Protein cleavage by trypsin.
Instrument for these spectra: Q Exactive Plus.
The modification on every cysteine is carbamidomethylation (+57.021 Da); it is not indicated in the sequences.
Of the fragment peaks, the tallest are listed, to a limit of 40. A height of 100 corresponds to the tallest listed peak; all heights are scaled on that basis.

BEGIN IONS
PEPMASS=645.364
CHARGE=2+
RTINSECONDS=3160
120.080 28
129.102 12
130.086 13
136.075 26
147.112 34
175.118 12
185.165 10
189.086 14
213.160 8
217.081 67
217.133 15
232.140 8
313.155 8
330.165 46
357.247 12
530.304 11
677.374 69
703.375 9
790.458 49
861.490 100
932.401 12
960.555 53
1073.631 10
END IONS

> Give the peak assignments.
175.118: y1, 232.140: y2, 530.304: y5, 677.374: y6, 790.458: y7, 861.490: y8, 960.555: y9, 1073.631: y10, 217.081: b2, 330.165: b3, 189.086: a2, 185.165: internal IV-CO, 213.160: internal IV, 120.080: immonium F

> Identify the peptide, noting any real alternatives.
SEIVALFNALGR
Confidence: 99%

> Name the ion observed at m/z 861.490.
It is y8 at m/z 861.490: the last 8 residues (ALFNALGR), charge 1+.

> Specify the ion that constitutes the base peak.
It is y8 at m/z 861.490: the last 8 residues (ALFNALGR), charge 1+.

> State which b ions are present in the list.
b2 and b3.

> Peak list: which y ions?
y1, y2, y5, y6, y7, y8, y9 and y10.